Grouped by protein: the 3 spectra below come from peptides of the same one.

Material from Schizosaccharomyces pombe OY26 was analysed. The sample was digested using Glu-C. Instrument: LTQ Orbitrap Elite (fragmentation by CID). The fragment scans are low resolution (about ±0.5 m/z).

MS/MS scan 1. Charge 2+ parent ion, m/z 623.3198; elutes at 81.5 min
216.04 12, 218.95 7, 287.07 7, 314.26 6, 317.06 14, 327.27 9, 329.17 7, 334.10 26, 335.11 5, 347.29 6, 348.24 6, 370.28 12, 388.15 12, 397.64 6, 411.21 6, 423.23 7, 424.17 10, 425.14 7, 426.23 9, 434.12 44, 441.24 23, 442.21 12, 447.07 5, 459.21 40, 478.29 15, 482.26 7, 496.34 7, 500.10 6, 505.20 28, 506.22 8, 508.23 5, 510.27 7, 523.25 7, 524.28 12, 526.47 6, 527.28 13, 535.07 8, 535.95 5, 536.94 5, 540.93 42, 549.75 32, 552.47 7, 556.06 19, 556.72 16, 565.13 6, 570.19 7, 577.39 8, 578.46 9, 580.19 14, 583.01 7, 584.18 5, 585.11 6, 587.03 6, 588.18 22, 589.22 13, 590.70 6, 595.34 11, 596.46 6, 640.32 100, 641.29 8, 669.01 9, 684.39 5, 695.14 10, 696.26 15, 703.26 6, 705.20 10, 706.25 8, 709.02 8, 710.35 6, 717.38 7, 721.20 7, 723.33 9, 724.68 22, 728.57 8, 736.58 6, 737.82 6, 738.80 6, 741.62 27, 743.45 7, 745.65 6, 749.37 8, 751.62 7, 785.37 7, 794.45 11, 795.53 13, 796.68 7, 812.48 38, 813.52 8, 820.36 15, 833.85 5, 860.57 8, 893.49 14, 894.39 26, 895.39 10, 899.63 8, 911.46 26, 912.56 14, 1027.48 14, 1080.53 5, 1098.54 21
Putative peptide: VLNVDVTASQAE (confidence 99%)
Peak labels:
ion	m/z
b3	327.27
y3-18	329.17
b4	426.23
y4	434.12
y5	505.20
y5 M+1	506.22
b5-18	523.25
b5-17	524.28
y6-18	588.18
b6	640.32
b6 M+1	641.29
y7	705.20
b7-18	723.33
b8-18	794.45
b8	812.48
b8 M+1	813.52
y8	820.36
b10	1027.48
b11-18	1080.53
b11	1098.54

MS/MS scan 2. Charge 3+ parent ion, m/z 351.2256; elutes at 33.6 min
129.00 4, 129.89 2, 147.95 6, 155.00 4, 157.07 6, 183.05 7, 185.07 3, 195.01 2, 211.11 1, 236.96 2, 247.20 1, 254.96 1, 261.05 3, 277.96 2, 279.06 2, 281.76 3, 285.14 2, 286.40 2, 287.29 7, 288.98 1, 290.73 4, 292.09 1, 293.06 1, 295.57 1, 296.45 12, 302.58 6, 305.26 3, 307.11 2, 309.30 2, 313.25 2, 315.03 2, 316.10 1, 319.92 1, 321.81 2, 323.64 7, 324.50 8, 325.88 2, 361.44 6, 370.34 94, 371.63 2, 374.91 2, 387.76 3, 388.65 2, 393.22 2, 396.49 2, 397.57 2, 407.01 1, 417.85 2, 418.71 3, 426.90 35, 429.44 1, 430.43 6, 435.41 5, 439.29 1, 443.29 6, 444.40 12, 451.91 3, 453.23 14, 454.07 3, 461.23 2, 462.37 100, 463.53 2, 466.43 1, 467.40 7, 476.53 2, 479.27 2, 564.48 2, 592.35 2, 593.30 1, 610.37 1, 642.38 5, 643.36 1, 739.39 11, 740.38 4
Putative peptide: KALPPRKIE (confidence 99%)
Peak labels:
ion	m/z
y1	147.95
y2	261.05
y6^2	370.34
y7^2	426.90
b8^2 or y8-18^2	453.23
y8^2	462.37
y5	642.38
y5 M+1	643.36
y6	739.39
y6 M+1	740.38

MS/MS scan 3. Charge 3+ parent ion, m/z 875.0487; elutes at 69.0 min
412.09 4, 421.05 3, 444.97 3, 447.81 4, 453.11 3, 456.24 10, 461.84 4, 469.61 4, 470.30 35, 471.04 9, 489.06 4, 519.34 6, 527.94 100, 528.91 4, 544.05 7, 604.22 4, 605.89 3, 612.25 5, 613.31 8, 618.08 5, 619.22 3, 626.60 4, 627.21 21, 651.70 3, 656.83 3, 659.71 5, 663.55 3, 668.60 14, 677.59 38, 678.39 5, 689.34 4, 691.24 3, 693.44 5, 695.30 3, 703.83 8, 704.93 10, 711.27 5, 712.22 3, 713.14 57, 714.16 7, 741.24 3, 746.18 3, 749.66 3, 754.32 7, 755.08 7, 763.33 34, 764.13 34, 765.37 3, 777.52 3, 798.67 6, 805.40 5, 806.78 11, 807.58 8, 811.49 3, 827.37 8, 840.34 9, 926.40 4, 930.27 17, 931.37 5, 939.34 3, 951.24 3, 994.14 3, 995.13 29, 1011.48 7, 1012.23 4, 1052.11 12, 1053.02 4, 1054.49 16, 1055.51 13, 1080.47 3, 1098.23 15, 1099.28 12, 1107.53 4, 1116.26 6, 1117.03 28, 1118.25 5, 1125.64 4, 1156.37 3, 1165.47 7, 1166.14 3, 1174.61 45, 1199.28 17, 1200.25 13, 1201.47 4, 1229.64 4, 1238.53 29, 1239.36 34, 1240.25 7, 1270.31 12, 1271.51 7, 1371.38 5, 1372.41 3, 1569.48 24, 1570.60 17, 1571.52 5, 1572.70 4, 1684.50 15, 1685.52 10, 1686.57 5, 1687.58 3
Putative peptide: KVRIDNNVDPTTATSMDEDEDEE (confidence 99%)
Peak labels:
ion	m/z
b8^2	470.30
b9^2	527.94
b5	612.25
b11^2	627.21
b12-18^2 or b12-17^2	668.60
b12^2	677.59
b13^2	713.14
b14^2	763.33
b15^2	806.78
b7	840.34
b17^2	930.27
b19^2	1052.11
b9	1054.49
b9 M+1	1055.51
y9	1098.23
y9 M+1	1099.28
y10	1199.28
y10 M+1	1200.25
b22^2	1238.53
y11	1270.31
y11 M+1	1271.51
y12	1371.38
y12 M+1	1372.41
y14	1569.48
y14 M+1	1570.60
y15	1684.50
y15 M+1	1685.52

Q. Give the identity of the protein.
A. Mitochondrial protein import protein mas5 (mas5, O74752).

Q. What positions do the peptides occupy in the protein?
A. VLNVDVTASQAE (10-21), KALPPRKIE (345-353), KVRIDNNVDPTTATSMDEDEDEE (374-396).

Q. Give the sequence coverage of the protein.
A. 44 out of 407 residues (11%).